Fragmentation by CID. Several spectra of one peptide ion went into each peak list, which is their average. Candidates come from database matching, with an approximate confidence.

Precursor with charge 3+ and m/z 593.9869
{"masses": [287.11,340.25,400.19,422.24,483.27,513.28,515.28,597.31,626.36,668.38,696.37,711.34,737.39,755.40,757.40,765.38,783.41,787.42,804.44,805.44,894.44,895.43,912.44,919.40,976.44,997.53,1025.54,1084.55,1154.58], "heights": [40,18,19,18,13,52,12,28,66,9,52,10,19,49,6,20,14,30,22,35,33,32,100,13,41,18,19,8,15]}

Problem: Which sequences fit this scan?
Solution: FVVHNVSELELLLMH
Conf.: near certain
Lower-ranked matches: none in contention

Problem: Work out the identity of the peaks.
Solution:
- y2, 287.11
- y3, 400.19
- y4, 513.28
- y5, 626.36
- y6, 755.40
- y8, 997.53
- y9, 1084.55
- b4, 483.27
- b5, 597.31
- b6, 696.37
- b7, 783.41
- b8, 912.44
- b9, 1025.54
- b10, 1154.58
- y6-H2O, 737.39
- b7-H2O, 765.38
- b8-H2O, 894.44
- b8-NH3, 895.43
- a6, 668.38
- LLL internal, 340.25

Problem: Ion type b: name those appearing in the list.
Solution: b4, b5, b6, b7, b8, b9 and b10.

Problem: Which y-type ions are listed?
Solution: y2, y3, y4, y5, y6, y8 and y9.

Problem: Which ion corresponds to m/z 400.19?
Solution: The signal at m/z 400.19 is annotated y3: the last 3 residues (LMH), charge 1+.